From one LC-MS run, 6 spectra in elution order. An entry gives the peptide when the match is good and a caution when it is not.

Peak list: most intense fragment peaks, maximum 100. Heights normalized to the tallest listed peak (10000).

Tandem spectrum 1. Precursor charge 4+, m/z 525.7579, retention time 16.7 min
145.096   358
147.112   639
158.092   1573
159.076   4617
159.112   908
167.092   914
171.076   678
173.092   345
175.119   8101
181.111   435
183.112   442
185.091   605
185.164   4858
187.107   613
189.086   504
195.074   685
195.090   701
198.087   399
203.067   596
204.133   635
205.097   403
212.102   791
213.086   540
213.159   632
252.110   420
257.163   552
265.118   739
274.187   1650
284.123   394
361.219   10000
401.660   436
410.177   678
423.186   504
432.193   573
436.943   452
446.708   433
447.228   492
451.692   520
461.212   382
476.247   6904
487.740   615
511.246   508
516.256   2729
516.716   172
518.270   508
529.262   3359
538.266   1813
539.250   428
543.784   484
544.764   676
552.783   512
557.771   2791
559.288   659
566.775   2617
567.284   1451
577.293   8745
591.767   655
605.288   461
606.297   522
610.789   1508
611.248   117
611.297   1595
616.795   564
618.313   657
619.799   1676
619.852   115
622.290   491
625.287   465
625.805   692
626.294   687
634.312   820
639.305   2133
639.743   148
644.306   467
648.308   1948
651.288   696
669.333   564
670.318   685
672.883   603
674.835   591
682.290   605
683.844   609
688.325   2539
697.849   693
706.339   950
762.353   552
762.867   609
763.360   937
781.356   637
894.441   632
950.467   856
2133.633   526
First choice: (cam)-LVGHTSQNHTYVETDSVR
Chance of being right: 35%
Could also be: LVGH(cam)TSQNHTYVETDSVR, 35%
Matched peaks (first sequence): y1-NH3 at 158.092, int SV-CO at 159.112, int TS-H2O at 171.076, y1 at 175.119, y3(2+) at 181.111, int SV at 187.107, int TS at 189.086, int DS at 203.067, int NH at 252.110, y2-NH3 at 257.163, int TY at 265.118, y2 at 274.187, y3 at 361.219, y4 at 476.247, b9(2+) at 516.256, b10-H2O(2+) at 557.771, y5-H2O at 559.288, b10(2+) at 566.775, y5 at 577.293, b11-H2O(2+) at 639.305, b11(2+) at 648.308, y6-H2O at 688.325, b12(2+) at 697.849, y6 at 706.339, b13(2+) at 762.353, b7-NH3 at 763.360, b8 at 894.441, y8-H2O at 950.467

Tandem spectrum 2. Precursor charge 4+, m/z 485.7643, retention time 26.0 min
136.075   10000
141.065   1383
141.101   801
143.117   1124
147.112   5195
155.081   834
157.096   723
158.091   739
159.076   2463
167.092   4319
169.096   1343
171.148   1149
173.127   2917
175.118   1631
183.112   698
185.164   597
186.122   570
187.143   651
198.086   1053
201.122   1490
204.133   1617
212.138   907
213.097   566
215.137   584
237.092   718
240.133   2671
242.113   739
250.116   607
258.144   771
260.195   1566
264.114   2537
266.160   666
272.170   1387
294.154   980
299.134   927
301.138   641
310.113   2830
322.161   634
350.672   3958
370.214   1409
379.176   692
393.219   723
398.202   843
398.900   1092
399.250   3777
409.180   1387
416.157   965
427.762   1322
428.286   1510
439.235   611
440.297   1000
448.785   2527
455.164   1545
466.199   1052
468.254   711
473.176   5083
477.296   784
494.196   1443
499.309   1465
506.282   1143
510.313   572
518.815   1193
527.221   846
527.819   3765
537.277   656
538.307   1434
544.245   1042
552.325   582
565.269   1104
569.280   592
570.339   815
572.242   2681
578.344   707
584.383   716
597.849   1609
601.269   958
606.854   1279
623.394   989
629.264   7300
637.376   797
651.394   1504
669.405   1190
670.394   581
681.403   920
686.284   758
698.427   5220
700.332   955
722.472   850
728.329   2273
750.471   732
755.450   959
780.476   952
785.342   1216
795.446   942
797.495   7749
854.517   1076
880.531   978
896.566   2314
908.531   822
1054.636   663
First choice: YDH(cam)VGVGTGTVVNRPAIK
Chance of being right: 30%
Could also be: (cam)-YDHVGVGTGTVVNRPAIK, 25%; YD(cam)HVGVGTGTVVNRPAIK, 15%
Matched peaks (first sequence): Imm-Y at 136.075, int GT-H2O at 141.065, int PA-CO at 141.101, y1 at 147.112, int VG at 157.096, int GT at 159.076, int PA at 169.096, int TV-CO at 173.127, int TV-H2O at 183.112, int TV at 201.122, b3(2+) at 237.092, int VGT-H2O at 240.133, int VGT at 258.144, y2 at 260.195, int H(cam)V-CO at 266.160, int H(cam)V at 294.154, int DH(cam) at 310.113, y7(2+) at 399.250, int DH(cam)V at 409.180, y4 at 428.286, int NRPA at 439.235, y8(2+) at 448.785, b3-H2O at 455.164, int DH(cam)VG at 466.199, b3 at 473.176, y9(2+) at 499.309, y10-H2O(2+) at 518.815, y10(2+) at 527.819, b15(3+) at 537.277, a4 at 544.245, b4 at 572.242, y11(2+) at 578.344, y5 at 584.383, y12-H2O(2+) at 597.849, a5 at 601.269, y12(2+) at 606.854, b5 at 629.264, y6-NH3 at 681.403, y6 at 698.427, b6 at 728.329, y7-NH3 at 780.476, y7 at 797.495, y8 at 896.566, y10 at 1054.636

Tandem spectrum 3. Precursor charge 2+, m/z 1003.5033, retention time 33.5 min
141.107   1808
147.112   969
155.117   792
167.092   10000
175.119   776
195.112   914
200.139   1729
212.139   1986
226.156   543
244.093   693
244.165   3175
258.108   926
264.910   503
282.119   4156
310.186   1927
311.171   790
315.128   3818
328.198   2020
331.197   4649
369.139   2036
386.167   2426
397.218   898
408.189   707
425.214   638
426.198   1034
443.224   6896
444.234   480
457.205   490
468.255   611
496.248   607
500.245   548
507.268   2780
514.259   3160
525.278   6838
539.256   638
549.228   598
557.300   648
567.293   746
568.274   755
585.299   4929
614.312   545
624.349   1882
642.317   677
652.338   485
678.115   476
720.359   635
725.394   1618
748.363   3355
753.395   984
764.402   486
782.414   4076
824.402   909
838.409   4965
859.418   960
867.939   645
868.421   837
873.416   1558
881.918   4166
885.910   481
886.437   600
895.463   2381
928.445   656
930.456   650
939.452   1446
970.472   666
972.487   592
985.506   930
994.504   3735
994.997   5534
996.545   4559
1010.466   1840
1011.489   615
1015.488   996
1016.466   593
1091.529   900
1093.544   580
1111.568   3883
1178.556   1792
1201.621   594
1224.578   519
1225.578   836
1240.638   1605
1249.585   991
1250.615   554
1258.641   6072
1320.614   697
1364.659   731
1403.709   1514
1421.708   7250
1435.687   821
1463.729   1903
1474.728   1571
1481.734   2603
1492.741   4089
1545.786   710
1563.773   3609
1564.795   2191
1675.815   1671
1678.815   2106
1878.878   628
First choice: KAQDAAYFDTLGTVH(cam)SPK
Chance of being right: 90%
Could also be: none close
Formula: C89H136N24O29
Theoretical neutral mass: 2004.9905 Da
Matched peaks: y1 at 147.112, b2 at 200.139, y2-H2O at 226.156, int QD at 244.093, y2 at 244.165, int DAA at 258.108, int H(cam)S at 282.119, b3-H2O at 310.186, b3-NH3 at 311.171, int AQD at 315.128, b3 at 328.198, y3 at 331.197, int AQDA at 386.167, b4-H2O at 425.214, b4-NH3 at 426.198, b4 at 443.224, b5-H2O at 496.248, y4-H2O at 507.268, b5 at 514.259, y4 at 525.278, a6 at 557.300, b6-H2O at 567.293, b6-NH3 at 568.274, b6 at 585.299, y5 at 624.349, y6 at 725.394, b7 at 748.363, y7-H2O at 764.402, y7 at 782.414, b15(2+) at 838.409, b16-NH3(2+) at 873.416, b16(2+) at 881.918, b17(2+) at 930.456, y17(2+) at 939.452, p-H2O(2+) at 994.504, p-NH3(2+) at 994.997, y9 at 996.545, b9 at 1010.466, y10 at 1111.568, b11 at 1224.578, y11-H2O at 1240.638, y11 at 1258.641, b13-H2O at 1364.659, y12-H2O at 1403.709, y12 at 1421.708, b14-H2O at 1463.729, y13-H2O at 1474.728, b14 at 1481.734, y13 at 1492.741, y14-H2O at 1545.786, y14 at 1563.773, b15 at 1675.815, y15 at 1678.815

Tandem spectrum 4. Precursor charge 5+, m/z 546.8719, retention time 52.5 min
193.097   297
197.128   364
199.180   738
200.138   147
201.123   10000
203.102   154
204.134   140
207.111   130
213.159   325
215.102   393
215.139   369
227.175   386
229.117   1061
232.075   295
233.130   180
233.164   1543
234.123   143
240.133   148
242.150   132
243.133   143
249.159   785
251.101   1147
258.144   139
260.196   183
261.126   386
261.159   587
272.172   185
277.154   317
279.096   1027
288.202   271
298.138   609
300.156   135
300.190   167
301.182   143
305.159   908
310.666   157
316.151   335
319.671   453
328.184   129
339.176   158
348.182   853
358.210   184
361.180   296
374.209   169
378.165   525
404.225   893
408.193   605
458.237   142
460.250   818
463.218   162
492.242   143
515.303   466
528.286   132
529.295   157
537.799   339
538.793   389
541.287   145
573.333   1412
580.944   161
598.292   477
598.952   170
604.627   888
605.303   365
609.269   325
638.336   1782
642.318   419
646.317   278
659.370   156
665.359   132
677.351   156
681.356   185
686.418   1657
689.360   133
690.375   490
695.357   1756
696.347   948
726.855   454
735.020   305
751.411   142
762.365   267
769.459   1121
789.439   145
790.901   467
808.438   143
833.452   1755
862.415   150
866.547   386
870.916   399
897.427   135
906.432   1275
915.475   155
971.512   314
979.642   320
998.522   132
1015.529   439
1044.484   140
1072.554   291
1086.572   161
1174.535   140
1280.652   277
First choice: DISLVDYIAC(cam)KGDH(cam)ATYLPHTAGR
Chance of being right: 40%
Could also be: DISLVDYIAC(cam)KGDHATYLPH(cam)TAGR, 20%; DISLVDYIAC(cam)KGD(cam)HATYLPHTAGR, 5%
Matched peaks (first sequence): a2 at 201.123, int LV at 213.159, int VD at 215.102, b2 at 229.117, int AC(cam) at 232.075, int YI-CO at 249.159, int DY-CO at 251.101, int YI at 277.154, int DY at 279.096, b3-H2O at 298.138, int SLV at 300.190, y6-H2O(2+) at 310.666, b3 at 316.151, y6(2+) at 319.671, int LVD at 328.184, y9(3+) at 339.176, int YLP at 374.209, int VDY at 378.165, y4 at 404.225, int DYIA at 463.218, y5 at 541.287, y15(3+) at 580.944, y16(3+) at 604.627, y6 at 638.336, y17(3+) at 642.318, y13(2+) at 726.855, y19(3+) at 735.020, y7 at 751.411, y14(2+) at 790.901, y15-NH3(2+) at 862.415, y15(2+) at 870.916, y16-H2O(2+) at 897.427, y16(2+) at 906.432, y9-NH3 at 998.522, y9 at 1015.529, y10 at 1086.572, y11 at 1280.652

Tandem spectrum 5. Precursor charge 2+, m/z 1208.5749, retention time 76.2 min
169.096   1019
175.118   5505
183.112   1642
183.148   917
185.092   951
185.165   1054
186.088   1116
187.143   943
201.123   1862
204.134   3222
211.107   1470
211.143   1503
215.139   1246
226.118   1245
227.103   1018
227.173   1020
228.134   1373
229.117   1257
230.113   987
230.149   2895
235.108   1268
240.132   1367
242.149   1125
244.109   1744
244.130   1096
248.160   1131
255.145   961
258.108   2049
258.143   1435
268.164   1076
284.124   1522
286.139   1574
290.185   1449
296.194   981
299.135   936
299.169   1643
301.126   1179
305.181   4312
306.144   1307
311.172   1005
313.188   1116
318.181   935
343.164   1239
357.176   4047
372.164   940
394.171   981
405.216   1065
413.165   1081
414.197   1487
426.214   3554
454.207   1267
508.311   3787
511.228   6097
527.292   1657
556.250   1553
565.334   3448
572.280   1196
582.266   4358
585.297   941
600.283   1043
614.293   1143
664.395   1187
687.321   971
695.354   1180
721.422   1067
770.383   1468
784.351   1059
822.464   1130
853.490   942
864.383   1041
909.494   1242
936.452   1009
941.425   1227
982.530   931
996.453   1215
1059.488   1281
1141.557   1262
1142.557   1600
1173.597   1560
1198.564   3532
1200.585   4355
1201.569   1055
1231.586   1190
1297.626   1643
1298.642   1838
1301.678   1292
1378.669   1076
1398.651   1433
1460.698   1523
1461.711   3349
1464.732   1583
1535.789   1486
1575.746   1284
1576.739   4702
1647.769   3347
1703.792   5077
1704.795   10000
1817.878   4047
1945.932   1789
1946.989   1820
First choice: no reliable match

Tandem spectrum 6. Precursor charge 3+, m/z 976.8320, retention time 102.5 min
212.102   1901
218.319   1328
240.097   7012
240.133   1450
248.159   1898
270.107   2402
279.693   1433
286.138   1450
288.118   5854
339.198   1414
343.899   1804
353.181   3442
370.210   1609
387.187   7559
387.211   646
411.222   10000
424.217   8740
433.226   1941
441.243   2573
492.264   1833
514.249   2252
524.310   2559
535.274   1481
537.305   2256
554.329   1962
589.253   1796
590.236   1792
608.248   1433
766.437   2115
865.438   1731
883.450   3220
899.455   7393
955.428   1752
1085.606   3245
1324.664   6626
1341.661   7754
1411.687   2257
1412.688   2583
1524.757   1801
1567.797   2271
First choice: no confident match

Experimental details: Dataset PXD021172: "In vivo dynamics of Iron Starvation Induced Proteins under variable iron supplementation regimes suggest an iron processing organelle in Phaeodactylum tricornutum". organism=Phaeodactylum tricornutum. Sample details: material: cells. Cleaved with trypsin. Measured on Q Exactive Plus.